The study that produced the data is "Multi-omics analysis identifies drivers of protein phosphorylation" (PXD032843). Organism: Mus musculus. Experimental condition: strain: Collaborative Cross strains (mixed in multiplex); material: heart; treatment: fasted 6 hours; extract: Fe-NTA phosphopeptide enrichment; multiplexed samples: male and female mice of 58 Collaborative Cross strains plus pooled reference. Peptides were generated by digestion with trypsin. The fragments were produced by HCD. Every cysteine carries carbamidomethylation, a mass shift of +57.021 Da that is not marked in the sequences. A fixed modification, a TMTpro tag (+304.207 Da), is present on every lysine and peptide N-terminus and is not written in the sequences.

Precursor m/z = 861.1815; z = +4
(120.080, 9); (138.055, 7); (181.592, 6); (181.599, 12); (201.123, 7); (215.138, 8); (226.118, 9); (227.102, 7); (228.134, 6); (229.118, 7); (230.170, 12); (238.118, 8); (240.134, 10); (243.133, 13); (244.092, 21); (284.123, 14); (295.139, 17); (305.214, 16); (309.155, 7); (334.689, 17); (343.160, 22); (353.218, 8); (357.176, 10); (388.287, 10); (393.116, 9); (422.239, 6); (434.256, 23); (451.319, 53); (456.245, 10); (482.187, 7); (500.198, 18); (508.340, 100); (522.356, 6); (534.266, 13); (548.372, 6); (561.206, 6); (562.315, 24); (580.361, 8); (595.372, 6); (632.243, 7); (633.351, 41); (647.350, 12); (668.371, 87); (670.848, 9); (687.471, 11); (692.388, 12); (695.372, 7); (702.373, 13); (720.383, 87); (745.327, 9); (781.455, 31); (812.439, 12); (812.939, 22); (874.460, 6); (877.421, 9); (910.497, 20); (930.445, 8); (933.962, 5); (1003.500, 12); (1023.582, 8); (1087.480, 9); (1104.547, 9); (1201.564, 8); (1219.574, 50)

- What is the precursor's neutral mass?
  From (m/z − 1.00728) × 4 we get 3440.697 Da.

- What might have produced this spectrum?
  EQASPGETDPQS(+79.97)PAAIVQDLLELCGK (near certain)

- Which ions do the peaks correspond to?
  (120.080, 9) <?>; (138.055, 7) <?>; (181.592, 6) <?>; (181.599, 12) <?>; (201.123, 7) <internal DL-CO>; (215.138, 8) <internal LE-CO>; (226.118, 9) <internal PQ>; (227.102, 7) <?>; (228.134, 6) <internal VQ>; (229.118, 7) <internal DL>; (230.170, 12) <?>; (238.118, 8) <?>; (240.134, 10) <internal PAA>; (243.133, 13) <internal LE>; (244.092, 21) <internal QD>; (284.123, 14) <internal PGE>; (295.139, 17) <?>; (305.214, 16) <cleaved tag>; (309.155, 7) <?>; (334.689, 17) <y3++>; (343.160, 22) <internal VQD>; (353.218, 8) <internal PAAI>; (357.176, 10) <internal QDL>; (388.287, 10) <?>; (393.116, 9) <internal PQS(+79.97)>; (422.239, 6) <?>; (434.256, 23) <b1>; (451.319, 53) <y1>; (456.245, 10) <internal IVQD>; (482.187, 7) <?>; (500.198, 18) <internal PGETD>; (508.340, 100) <y2>; (522.356, 6) <?>; (534.266, 13) <?>; (548.372, 6) <?>; (561.206, 6) <internal PQS(+79.97)PA>; (562.315, 24) <b2>; (580.361, 8) <?>; (595.372, 6) <?>; (632.243, 7) <internal PQS(+79.97)PAA>; (633.351, 41) <b3>; (647.350, 12) <?>; (668.371, 87) <y3>; (670.848, 9) <?>; (687.471, 11) <?>; (692.388, 12) <a4>; (695.372, 7) <?>; (702.373, 13) <b4-H2O>; (720.383, 87) <b4>; (745.327, 9) <?>; (781.455, 31) <y4>; (812.439, 12) <?>; (812.939, 22) <?>; (874.460, 6) <b6>; (877.421, 9) <?>; (910.497, 20) <y5>; (930.445, 8) <?>; (933.962, 5) <?>; (1003.500, 12) <b7>; (1023.582, 8) <y6>; (1087.480, 9) <?>; (1104.547, 9) <b8>; (1201.564, 8) <b9-H2O>; (1219.574, 50) <b9>

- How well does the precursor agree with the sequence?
  The computed m/z is 861.1831; the error is therefore -1.8 ppm.

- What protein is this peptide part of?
  Ras-responsive element-binding protein 1 (Rreb1, Q3UH06), residues 1656 to 1681.

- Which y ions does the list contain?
  y1, y2, y3, y4, y5 and y6.